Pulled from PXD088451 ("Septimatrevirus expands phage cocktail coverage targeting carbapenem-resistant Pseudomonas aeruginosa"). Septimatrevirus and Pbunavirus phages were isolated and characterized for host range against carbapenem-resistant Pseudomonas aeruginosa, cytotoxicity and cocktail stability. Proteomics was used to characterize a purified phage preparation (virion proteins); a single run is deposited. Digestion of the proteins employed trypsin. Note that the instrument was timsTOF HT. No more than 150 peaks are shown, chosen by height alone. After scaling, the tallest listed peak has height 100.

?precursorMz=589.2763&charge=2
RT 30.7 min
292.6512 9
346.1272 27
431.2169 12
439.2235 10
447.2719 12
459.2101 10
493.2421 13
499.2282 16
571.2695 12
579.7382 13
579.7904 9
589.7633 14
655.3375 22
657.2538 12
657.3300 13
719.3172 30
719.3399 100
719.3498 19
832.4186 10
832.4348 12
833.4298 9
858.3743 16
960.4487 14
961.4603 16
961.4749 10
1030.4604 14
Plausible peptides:
#1 SEELPEM[+15.9949]AQK | 85%
Modified residues: oxidation on M7; Chemical formula: C48H80N12O20S; Bond coverage: 4 of 9; From protein: Virion protein (A0A6M4B745); Location: 366-375; Measured neutral mass: 1176.538 Da; Termini: one end was not made by the enzyme
Fragment matches:
493.2421 → y4
719.3399 → y6
832.4186 → y7
961.4603 → y8
346.1272 → b3
459.2101 → b4
655.3375 → y6-CH4SO